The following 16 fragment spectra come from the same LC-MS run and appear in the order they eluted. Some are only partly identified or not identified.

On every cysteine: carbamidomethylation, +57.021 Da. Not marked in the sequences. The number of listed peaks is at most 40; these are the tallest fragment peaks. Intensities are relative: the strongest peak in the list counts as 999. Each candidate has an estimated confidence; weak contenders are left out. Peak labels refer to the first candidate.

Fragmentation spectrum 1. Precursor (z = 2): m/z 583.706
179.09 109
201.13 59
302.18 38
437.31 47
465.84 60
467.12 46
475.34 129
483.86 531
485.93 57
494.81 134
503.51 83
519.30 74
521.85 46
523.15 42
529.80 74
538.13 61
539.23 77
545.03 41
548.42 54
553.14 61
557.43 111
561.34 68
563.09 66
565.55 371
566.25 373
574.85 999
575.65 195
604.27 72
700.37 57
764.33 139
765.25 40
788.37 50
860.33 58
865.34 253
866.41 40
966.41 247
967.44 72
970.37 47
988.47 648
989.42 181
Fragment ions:
179.09 y1 +C
467.12 y3 +CQ
604.27 y4 +H
764.33 y5 +C
865.34 y6 +T
966.41 y7 +T
483.86 y7 2+
548.42 y8 2+ +E
201.13 b2 +AE
302.18 b3 +T
700.37 b6 +TCH
860.33 b7 +C
988.47 b8 +Q
494.81 b8 2+
970.37 b8-H2O
574.85 precursor-H2O 2+
765.25 y5 isotope
866.41 y6 isotope
967.44 y7 isotope
989.42 b8 isotope
Top candidate: AETTCHCQC
Probability: 0.99
Next best: n/a

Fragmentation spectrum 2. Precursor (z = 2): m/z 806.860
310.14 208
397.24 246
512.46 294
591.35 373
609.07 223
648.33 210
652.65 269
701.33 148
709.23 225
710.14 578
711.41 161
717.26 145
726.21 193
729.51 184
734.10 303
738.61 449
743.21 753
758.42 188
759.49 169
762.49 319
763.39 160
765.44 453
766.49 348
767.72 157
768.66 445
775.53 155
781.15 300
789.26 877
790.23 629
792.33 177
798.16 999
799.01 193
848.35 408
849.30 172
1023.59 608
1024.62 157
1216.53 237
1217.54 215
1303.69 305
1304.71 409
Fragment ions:
512.46 y4
765.44 y6 +PR
1303.69 y11
652.65 y11 2+
710.14 y12 2+ +N[+0.9840]
738.61 y13 2+ +G
310.14 b3 +HGN[+0.9840]
848.35 b8
734.10 b13 2+
729.51 y13-H2O 2+
701.33 b7-H2O
397.24 y3 or b4
609.07 y10 2+ or b11 2+
1216.53 b11 or y10
798.16 precursor-H2O 2+
849.30 b8 isotope
Top candidate: HGN[+0.9840]SHQGEPRDYSK
Probability: 0.60
Next best: HGNSHQ[+0.9840]GEPRDYSK 0.35

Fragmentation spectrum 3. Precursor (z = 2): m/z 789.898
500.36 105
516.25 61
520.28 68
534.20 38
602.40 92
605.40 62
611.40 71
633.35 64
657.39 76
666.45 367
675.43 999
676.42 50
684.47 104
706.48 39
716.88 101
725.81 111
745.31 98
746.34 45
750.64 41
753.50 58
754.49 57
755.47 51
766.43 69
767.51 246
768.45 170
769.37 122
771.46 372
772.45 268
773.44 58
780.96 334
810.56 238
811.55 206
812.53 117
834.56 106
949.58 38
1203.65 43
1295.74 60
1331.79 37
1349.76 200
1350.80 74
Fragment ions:
534.20 y4
605.40 y5 +A
706.48 y6 +T
834.56 y7 +K
949.58 y8 +N[+0.9840]
1349.76 y12
675.43 y12 2+
745.31 b7
1295.74 b12
716.88 b13 2+ +H
516.25 y4-H2O
1331.79 y12-H2O
666.45 y12-H2O 2+
602.40 a6
780.96 precursor-H2O 2+
746.34 b7 isotope
1350.80 y12 isotope
Top candidate: TQPSSEN[+0.9840]KTAHLHK
Probability: 0.95
Next best: n/a

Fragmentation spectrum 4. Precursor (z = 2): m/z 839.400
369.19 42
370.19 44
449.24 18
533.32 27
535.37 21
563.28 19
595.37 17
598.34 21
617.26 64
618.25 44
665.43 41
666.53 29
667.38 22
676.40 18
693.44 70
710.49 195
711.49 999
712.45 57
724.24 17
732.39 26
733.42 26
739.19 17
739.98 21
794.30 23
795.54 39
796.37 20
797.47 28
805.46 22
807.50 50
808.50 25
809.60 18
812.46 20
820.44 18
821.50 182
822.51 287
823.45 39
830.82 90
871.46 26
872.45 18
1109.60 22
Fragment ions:
595.37 y5
710.49 y6 +N[+0.9840]
807.50 y7 +P
1109.60 y10 +SSQ
871.46 b8
693.44 y6-NH3
808.50 y7 isotope
872.45 b8 isotope
Top candidate: VTACHSSQPN[+0.9840]ATLYK
Probability: 0.40
Next best: something else 0.60

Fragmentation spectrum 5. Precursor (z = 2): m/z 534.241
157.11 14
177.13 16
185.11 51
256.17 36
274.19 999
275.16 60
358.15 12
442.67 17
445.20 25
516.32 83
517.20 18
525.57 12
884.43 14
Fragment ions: no ion series assigned
Top candidate: unknown

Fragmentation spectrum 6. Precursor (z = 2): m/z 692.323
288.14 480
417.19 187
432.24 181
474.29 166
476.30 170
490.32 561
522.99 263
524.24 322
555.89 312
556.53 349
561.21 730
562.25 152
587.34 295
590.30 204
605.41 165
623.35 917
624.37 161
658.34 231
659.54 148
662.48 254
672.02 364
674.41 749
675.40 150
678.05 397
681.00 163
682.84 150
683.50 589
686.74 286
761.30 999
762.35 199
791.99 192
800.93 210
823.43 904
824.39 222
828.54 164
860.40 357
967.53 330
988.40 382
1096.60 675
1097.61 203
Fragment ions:
288.14 y3 +PDG
417.19 y4 +E
561.21 y6 +GS
761.30 y8 +AE
860.40 y9 +V
988.40 y10 +Q
524.24 b5
623.35 b6 +V
823.43 b8 +AE
967.53 b10 +GS
1096.60 b11 +E
605.41 b6-H2O
683.50 precursor-H2O 2+
562.25 y6 isotope
624.37 b6 isotope
762.35 y8 isotope
824.39 b8 isotope
1097.61 b11 isotope
Top candidate: AQPVQVAEGSEPDG
Probability: 0.90
Next best: n/a

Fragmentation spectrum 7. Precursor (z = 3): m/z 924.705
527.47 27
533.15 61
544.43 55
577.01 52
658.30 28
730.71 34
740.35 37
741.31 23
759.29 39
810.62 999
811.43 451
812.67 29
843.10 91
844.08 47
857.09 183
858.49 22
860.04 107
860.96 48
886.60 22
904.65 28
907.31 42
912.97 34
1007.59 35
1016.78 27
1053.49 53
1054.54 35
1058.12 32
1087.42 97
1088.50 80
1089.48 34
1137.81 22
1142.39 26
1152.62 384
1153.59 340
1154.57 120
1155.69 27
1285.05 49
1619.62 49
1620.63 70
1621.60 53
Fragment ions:
658.30 y4
759.29 y5 +T
1087.42 y8 +PCA
544.43 y8 2+
1619.62 y12
810.62 y12 2+
860.04 y13 2+ +V
740.35 b6
1053.49 b9 +GQQ
527.47 b9 2+
1152.62 b10 +V
577.01 b10 2+
843.10 b14 2+
1054.54 b9 isotope
1088.50 y8 isotope
1153.59 b10 isotope
Top candidate: LHESCLGQQVPCCDPCATCYCR with an M+1 precursor
Probability: 0.90
Next best: n/a

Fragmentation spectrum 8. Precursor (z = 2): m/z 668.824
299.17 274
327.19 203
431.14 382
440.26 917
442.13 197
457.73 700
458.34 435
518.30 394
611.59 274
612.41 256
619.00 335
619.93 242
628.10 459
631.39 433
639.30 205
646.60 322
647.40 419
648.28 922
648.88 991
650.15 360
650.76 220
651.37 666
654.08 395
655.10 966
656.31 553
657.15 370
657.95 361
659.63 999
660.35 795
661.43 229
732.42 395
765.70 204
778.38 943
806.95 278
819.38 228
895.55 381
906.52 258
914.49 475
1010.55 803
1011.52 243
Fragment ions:
431.14 y4
518.30 y5 +S
631.39 y6 +L
732.42 y7 +T
895.55 y8 +Y
1010.55 y9 +N[+0.9840]
327.19 b2 +YY
442.13 b3 +N[+0.9840]
819.38 b6 +YTL
906.52 b7 +S
299.17 a2
659.63 precursor-H2O 2+
1011.52 y9 isotope
Top candidate: YYN[+0.9840]YTLSINGK
Probability: 0.99
Next best: n/a

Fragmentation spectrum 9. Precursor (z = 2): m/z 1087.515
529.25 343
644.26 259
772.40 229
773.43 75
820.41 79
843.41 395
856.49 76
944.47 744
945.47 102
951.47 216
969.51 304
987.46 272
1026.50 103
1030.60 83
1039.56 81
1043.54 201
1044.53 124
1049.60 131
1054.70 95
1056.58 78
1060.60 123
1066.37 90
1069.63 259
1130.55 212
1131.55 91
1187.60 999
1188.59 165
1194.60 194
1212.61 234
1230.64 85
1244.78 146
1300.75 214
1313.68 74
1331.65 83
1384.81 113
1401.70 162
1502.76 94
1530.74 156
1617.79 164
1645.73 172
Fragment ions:
529.25 y5
772.40 y7 +QD
843.41 y8 +A
944.47 y9 +T
1043.54 y10 +V
1130.55 y11 +S
1187.60 y12 +G
1300.75 y13 +I
1401.70 y14 +T
1502.76 y15 +T
1617.79 y16 +N[+0.9840]
987.46 b9
1044.53 b10 +G
1131.55 b11 +S
1230.64 b12 +V
1331.65 b13 +T
1530.74 b15 +AQ
1645.73 b16 +D
856.49 b8-H2O
969.51 b9-H2O
1212.61 b12-H2O
1313.68 b13-H2O
644.26 y6 or a6
1026.50 b10-H2O or y10-NH3
945.47 y9 isotope
1188.59 y12 isotope
Top candidate: EDAQIN[+0.9840]TTIGSVTAQDPDAAR
Probability: 0.90
Next best: EDAQ[+0.9840]INTTIGSVTAQDPDAAR 0.10

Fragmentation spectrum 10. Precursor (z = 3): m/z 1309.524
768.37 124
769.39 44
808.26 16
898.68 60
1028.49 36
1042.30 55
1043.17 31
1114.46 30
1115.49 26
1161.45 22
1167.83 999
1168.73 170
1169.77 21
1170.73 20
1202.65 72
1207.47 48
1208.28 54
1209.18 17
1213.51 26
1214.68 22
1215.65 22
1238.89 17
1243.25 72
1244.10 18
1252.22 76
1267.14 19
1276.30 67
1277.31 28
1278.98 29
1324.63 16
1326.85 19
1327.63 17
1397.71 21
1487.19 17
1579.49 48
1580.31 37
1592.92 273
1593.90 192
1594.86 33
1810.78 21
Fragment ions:
768.37 y6
1114.46 y9 +CAD
1213.51 y10 +V
1397.71 y12 +AL
898.68 y16 2+
1208.28 b22 2+
769.39 y6 isotope
1115.49 y9 isotope
1214.68 y10 isotope
Top candidate: DGWHCECSPGSCGPGLDCVPEGDALVCADPCQAHR
Probability: 0.90
Next best: n/a

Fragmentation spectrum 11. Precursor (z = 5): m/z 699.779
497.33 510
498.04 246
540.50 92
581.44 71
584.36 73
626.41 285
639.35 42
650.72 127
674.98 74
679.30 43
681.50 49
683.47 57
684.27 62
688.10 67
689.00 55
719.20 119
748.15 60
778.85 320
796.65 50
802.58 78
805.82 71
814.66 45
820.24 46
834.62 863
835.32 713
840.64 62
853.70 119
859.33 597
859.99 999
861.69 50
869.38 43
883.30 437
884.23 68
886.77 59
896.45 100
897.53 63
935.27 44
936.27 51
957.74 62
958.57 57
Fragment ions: no ion series assigned
Top candidate: not identified

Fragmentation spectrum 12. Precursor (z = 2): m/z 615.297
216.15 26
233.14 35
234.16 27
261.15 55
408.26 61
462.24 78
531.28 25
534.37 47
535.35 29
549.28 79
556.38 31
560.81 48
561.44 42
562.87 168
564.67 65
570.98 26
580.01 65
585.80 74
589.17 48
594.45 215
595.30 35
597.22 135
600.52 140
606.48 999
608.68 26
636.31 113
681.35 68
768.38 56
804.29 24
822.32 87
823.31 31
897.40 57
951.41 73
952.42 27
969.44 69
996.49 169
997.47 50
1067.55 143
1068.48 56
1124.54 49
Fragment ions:
234.16 y3 +AGS
462.24 y5 +EV
549.28 y6 +S
636.31 y7 +S
822.32 y8 +W
969.44 y9 +F
261.15 b2 +FI
408.26 b3 +F
594.45 b4 +W
681.35 b5 +S
768.38 b6 +S
897.40 b7 +E
996.49 b8 +V
1067.55 b9 +A
1124.54 b10 +G
216.15 y3-H2O
531.28 y6-H2O
804.29 y8-H2O
951.41 y9-H2O
233.14 a2
606.48 precursor-H2O 2+
595.30 b4 isotope
823.31 y8 isotope
952.42 y9-H2O isotope
997.47 b8 isotope
1068.48 b9 isotope
Top candidate: FIFWSSEVAGS
Probability: 0.99
Next best: n/a

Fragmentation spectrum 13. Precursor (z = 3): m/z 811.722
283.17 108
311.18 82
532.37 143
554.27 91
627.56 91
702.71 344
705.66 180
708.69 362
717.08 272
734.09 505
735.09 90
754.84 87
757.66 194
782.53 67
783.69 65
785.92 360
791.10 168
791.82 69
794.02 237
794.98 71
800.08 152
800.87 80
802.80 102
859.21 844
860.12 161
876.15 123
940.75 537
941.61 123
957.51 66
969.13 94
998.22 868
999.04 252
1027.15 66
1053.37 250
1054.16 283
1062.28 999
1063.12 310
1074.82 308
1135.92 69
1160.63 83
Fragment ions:
532.37 y4
782.53 y6 +HI
705.66 y12 2+
734.09 y13 2+ +G
859.21 y15 2+ +SY
940.75 y16 2+ +Y
998.22 y17 2+ +N[+0.9840]
1062.28 y18 2+ +Q
708.69 y18 3+
1135.92 y19 2+ +F
757.66 y19 3+
311.18 b2 +YF
554.27 b4 +QN[+0.9840]
717.08 b5 +Y
283.17 a2
627.56 y10 2+ or y16 3+
Top candidate: YFQN[+0.9840]YSYGGVIQDDHIPFLR
Probability: 0.85
Next best: YFQ[+0.9840]NYSYGGVIQDDHIPFLR 0.05

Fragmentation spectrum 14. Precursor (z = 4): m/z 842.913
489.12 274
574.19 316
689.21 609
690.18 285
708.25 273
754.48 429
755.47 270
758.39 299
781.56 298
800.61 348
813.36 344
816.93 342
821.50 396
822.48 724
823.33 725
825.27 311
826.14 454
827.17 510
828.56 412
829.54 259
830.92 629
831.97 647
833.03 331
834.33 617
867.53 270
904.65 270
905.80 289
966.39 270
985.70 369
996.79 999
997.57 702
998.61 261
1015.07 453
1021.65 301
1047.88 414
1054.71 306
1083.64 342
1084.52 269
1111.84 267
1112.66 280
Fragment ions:
830.92 y13 2+
904.65 y14 2+ +F
996.79 y16 2+ +PS
1111.84 y18 2+ +DD
Top candidate: LNVFHWHLVDDPSFPYESFTFPELM[+15.9949]RK with an M+1 precursor
Probability: 0.45
Next best: LNVFHWHLVDDPSFP[+15.9949]YESFTFPELMRK with an M+1 precursor 0.05; something else 0.50

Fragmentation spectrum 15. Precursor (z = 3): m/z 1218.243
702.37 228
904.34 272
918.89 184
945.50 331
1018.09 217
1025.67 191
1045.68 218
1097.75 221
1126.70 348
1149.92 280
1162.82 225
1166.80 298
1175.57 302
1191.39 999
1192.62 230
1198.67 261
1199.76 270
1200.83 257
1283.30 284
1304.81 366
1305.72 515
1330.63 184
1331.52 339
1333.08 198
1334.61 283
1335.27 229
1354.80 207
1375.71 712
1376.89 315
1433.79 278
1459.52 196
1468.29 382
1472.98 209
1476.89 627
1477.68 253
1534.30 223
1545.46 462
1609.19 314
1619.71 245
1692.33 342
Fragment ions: no ion series assigned
Top candidate: unidentified

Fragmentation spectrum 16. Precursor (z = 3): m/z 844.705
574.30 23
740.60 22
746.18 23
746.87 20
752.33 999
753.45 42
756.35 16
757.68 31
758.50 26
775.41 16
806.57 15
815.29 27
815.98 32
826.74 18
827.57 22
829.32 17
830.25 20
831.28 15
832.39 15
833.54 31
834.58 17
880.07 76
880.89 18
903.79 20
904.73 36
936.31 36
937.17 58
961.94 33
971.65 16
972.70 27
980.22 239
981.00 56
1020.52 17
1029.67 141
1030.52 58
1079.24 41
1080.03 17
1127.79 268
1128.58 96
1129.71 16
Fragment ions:
746.87 y12 2+
815.29 y13 2+ +D[+21.9819]
936.31 y15 2+ +IE
980.22 y16 2+ +S
1029.67 y17 2+ +V
1079.24 y18 2+ +V
1127.79 y19 2+ +P
574.30 b5
Top candidate: DYPVVSIEDPFDQDDWGAWQK + a sodium ion in place of a proton (+21.982 Da) (site open)
Probability: 0.40
Next best: something else 0.60

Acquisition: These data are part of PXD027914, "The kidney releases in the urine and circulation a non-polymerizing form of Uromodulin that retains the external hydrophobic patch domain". Sample: Homo sapiens. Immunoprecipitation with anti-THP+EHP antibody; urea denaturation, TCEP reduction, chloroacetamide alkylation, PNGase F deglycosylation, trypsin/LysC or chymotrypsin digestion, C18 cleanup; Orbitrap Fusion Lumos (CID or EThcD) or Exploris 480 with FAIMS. Conditions of this sample: method: Orbitrap Fusion Lumos, trypsin digest, CID. Protease: trypsin. Fragmentation | CID. Fragment tolerance: 0.5 m/z.